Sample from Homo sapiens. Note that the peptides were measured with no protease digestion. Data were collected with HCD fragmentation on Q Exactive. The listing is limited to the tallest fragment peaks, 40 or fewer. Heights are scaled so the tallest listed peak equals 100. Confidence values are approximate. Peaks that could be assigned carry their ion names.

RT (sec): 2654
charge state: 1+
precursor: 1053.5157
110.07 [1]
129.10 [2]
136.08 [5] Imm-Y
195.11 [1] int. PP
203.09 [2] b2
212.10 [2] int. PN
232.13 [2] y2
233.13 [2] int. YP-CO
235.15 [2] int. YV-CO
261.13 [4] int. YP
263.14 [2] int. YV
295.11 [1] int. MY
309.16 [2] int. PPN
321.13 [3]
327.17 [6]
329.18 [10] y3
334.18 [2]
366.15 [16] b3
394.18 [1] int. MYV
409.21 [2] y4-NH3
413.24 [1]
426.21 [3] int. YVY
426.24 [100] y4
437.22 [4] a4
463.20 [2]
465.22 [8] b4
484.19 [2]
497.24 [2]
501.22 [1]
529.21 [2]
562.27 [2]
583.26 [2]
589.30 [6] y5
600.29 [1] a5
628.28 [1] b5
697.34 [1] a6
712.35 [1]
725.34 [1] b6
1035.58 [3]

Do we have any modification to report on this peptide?
Nope.

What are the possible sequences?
{"AMYVYPPNV": "secure"}

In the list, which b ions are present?
b2, b3, b4, b5 and b6.

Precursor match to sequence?
The error is +7.9 ppm relative to the theoretical m/z of 1053.5074.

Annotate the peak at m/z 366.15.
That's b3 at m/z 366.15, in other words the first 3 residues (AMY), charge 1+.

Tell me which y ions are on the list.
y2, y3, y4 and y5.